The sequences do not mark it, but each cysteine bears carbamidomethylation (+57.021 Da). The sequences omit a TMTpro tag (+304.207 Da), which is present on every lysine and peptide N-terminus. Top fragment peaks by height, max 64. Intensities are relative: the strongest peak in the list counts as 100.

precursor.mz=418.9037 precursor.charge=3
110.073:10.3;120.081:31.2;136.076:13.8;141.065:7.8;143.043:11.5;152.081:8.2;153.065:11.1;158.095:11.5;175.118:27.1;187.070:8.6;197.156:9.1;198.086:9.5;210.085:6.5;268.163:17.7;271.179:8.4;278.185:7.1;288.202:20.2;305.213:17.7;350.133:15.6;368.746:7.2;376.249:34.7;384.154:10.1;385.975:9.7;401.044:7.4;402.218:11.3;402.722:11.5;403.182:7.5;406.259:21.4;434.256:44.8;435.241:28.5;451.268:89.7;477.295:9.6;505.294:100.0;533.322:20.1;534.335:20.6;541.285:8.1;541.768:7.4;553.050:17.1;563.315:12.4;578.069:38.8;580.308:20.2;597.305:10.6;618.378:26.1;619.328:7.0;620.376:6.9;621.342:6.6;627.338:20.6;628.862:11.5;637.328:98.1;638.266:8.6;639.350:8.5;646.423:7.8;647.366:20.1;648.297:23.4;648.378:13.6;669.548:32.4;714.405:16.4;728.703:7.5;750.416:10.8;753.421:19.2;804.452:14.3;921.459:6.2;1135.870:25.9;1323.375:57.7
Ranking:
1. AELGEYIR - 99%
Formula: C50[13C]7H92N12[15N]2O17
Monoisotopic mass: 1253.6940 Da
Mass error: -3.8 ppm
Intensity explained: 42%
Bonds covered: 7 of 7
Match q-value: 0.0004
Protein match: Cytoplasmic dynein 1 heavy chain 1 (DYNC1H1, Q14204)
Annotated peaks: {"imm. Y": 136.076, "y(1)-17": 158.095, "y(1)": 175.118, "y(2)-17": 271.179, "y(2)": 288.202, "cleaved tag": 305.213, "int. GEY": 350.133, "b(1)": 376.249, "y(3)": 451.268, "a(2)": 477.295, "b(2)": 505.294, "y(4)": 580.308, "b(3)": 618.378, "y(5)-18": 619.328, "y(5)": 637.328, "y(6)": 750.416, "b(5)": 804.452}

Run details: The analysed material came from Homo sapiens. The sample: run type: fraction series; material: spinal cord tissue; extract: high-pH reversed-phase peptide fraction; fraction: 62. Digest: trypsin. Fragmentation: HCD; instrument: Orbitrap Astral.